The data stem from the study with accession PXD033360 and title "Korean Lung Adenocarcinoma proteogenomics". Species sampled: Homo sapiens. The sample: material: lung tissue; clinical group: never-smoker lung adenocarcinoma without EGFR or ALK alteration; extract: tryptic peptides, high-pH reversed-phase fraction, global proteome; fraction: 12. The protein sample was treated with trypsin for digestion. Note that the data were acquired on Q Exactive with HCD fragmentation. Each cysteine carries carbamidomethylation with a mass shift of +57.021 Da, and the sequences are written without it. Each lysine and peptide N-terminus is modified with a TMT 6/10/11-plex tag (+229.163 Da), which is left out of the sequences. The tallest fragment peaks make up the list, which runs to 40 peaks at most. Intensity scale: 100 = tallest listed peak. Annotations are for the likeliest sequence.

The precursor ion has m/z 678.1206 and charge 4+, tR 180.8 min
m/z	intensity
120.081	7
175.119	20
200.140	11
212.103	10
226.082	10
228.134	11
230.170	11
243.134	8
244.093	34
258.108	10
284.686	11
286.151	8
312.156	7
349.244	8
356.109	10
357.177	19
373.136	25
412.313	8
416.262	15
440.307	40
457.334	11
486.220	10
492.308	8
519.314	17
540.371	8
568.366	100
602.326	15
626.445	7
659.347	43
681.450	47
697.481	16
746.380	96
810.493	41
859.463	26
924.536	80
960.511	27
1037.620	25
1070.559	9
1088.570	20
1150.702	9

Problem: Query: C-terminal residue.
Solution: Arginine, R.

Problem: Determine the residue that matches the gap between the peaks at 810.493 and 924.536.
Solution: The gap equals 114.043 and corresponds to asparagine (N), which has a residue mass of 114.043.

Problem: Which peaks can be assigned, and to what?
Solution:
- 568.366: b3+
- 746.380: y7+
- 924.536: b6+
- 681.450: b4+
- 659.347: y6+
- 810.493: b5+
- 440.307: b2+
- 244.093: internal-EN
- 960.511: y9+
- 859.463: y8+
- 1037.620: b7+
- 373.136: internal-DQE
- 1088.570: y10+
- 175.119: y1+
- 357.177: internal-IEN
- 416.262: y3+
- 602.326: y5+
- 230.170: tag ion
- 228.134: internal-NI
- 200.140: internal-NI-CO
- 258.108: internal-QE
- 486.220: internal-IDQE
- 226.082: internal-EN-H2O
- 1150.702: b8+
- 1070.559: y10-H2O+
- 412.313: a2+
- 540.371: a3+
- 243.134: internal-IE
- 286.151: y2-NH3+

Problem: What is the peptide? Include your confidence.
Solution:
1) PLQIENIIDQEVQTLSGGELQR (99%)